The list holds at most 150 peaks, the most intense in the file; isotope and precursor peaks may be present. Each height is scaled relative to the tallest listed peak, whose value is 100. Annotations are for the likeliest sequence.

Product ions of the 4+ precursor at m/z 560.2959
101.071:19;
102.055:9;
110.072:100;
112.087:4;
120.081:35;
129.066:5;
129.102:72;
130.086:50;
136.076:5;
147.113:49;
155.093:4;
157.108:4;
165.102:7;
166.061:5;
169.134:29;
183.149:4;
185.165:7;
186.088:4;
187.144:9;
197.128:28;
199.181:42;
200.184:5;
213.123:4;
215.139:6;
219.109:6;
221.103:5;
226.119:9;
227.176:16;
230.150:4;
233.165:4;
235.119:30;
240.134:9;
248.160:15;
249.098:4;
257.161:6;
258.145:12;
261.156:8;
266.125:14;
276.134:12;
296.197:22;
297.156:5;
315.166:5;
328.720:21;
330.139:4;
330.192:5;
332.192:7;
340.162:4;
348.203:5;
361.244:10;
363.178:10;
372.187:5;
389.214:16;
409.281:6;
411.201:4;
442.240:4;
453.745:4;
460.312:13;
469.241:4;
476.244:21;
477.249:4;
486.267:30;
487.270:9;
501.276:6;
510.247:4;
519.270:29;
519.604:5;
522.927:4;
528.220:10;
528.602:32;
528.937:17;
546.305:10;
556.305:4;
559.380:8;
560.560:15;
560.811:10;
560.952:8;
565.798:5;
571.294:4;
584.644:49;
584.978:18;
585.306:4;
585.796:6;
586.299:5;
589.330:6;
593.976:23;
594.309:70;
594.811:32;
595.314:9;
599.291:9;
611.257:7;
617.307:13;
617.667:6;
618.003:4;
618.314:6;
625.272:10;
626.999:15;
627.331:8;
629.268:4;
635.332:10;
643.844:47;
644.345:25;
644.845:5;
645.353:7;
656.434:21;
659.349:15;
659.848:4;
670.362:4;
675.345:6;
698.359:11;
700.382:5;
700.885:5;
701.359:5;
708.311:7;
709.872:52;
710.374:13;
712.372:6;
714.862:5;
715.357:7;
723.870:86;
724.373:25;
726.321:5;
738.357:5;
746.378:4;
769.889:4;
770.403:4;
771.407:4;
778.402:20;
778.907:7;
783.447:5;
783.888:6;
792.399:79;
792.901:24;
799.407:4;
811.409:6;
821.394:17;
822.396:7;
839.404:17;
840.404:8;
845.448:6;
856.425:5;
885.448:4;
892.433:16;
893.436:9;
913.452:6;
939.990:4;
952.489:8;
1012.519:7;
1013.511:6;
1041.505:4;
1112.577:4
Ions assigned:
  147.113 y1+ +K
  332.192 y3+ +GQ
  389.214 y4+ +G
  476.244 y5+ +S
  589.330 y6+ +L
  845.448 y9+ +GAQ
  501.276 y10++ +R
  565.798 y11++ +E
  594.309 y12++ +G
  643.844 y13++ +V
  700.382 y14++ +L
  348.203 b3+ +LPH
  738.357 b6+ +QFD
  839.404 b7+ +T
  952.489 b8+ +L
  129.102 y1-H2O+
  130.086 y1-NH3+
  257.161 y2-H2O+
  258.145 y2-NH3+
  315.166 y3-NH3+
  372.187 y4-NH3+
  1112.577 y11-H2O+
  585.306 y12-H2O++
  585.796 y12-NH3++
  635.332 y13-NH3++
  330.192 b3-H2O+
  821.394 b7-H2O+
  411.201 b7-H2O++
  183.149 a2+
  811.409 a7+
  330.139 internal SGGQ
  363.178 internal PHQ
  442.240 internal VGER
  510.247 internal PHQF
  528.220 internal HQFD
  625.272 internal PHQFD
  726.321 internal PHQFDT
  101.071 immonium Q
  102.055 immonium E
  110.072 immonium H
  112.087 immonium R-NH3
  120.081 immonium F
  477.249 y5+ iso1
  586.299 y12-NH3++ iso1
  594.811 y12++ iso1
  595.314 y12++ iso2
  644.345 y13++ iso1
  644.845 y13++ iso2
  700.885 y14++ iso1
  822.396 b7-H2O+ iso1
  840.404 b7+ iso1
Proposed sequence: LPHQFDTLVGERGAQLSGGQK 0.99
Modifications: none; Chemical formula: C97H156N30O31; Calculated mass: 2237.1553 Da; Error: -0.3 ppm
Probably co-isolated: RFLEEATRVSQEHPVVLTK/4 at m/z 560.56, with y2+ 248.160, y3+ 361.244, y4+ 460.312, b4+ 546.305, y5+ 559.380, y6+ 656.434, b5+ 675.345, b6+ 746.378

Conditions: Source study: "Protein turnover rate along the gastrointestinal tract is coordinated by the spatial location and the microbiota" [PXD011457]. The sample originates from Mus musculus. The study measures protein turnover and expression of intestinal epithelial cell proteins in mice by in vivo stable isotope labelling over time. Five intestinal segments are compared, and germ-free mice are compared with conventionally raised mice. Experimental condition: fraction: SAX fraction pH 11. The digesting enzyme was trypsin. The experiment used HCD for fragmentation.